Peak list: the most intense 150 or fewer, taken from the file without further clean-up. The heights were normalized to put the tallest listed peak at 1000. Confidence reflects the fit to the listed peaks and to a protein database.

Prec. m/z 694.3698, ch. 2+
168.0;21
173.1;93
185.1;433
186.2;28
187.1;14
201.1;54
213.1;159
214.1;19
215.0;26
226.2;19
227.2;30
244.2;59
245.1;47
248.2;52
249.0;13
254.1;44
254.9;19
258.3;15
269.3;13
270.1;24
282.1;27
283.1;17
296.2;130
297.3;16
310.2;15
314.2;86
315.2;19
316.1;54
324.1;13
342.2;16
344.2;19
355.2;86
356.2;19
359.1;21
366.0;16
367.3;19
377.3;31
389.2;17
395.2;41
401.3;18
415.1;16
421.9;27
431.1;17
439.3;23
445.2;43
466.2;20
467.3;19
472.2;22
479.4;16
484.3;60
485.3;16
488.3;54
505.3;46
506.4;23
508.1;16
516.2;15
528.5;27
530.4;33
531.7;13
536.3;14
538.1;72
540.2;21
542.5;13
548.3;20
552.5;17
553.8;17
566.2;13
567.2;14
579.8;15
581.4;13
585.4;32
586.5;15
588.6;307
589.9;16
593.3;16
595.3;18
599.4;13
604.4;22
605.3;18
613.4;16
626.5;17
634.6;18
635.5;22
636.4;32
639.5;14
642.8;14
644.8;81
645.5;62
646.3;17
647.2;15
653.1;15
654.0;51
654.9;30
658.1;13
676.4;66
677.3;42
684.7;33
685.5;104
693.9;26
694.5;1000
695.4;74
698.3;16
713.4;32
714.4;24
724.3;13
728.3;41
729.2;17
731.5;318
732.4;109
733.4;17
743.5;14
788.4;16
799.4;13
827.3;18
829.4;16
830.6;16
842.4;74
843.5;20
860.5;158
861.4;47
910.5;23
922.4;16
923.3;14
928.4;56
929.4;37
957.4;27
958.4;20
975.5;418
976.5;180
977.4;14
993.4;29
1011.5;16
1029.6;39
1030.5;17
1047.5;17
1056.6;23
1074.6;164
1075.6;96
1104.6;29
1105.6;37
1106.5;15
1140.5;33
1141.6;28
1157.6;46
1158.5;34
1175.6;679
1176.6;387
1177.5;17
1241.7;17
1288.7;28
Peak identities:
248.2  y2+ +TK
377.3  y3+ +E
505.3  y4+ +K
731.5  y6+ +PE
860.5  y7+ +E
975.5  y8+ +D
1074.6  y9+ +V
538.1  y9++
1175.6  y10+ +T
588.6  y10++
1288.7  y11+ +I
644.8  y11++
213.1  b2+ +VI
314.2  b3+ +T
1140.5  b10+
1241.7  b11+ +T
713.4  y6-H2O+
842.4  y7-H2O+
1056.6  y9-H2O+
1157.6  y10-H2O+
296.2  b3-H2O+
395.2  b4-H2O+
185.1  a2+
685.5  precursor-H2O++
732.4  y6+ M+1
861.4  y7+ M+1
976.5  y8+ M+1
1075.6  y9+ M+1
1141.6  b10+ M+1
1176.6  y10+ M+1
Proposed peptide: VITVDEPEKETK - confident, 99%
Calculated mass: 1386.7242 Da; Precursor error: +0.6 ppm; Intensity explained: 52%; Order not fixed by the main ion series: P7-E8

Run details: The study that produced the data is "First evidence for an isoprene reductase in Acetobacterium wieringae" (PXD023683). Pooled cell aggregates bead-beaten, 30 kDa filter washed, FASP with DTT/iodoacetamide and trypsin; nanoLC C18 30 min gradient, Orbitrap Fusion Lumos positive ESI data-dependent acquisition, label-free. Sample details: organism: enrichment culture (Acetobacterium wieringae and Comamonas sp.); material: cells; medium: H2/bicarbonate minimal medium; treatment: no isoprene; time: 10 days. Cleavage enzyme: trypsin. The measurements used Orbitrap Fusion Lumos as the mass spectrometer and HCD for fragmentation. MS2 resolution: low (0.5 m/z tolerance).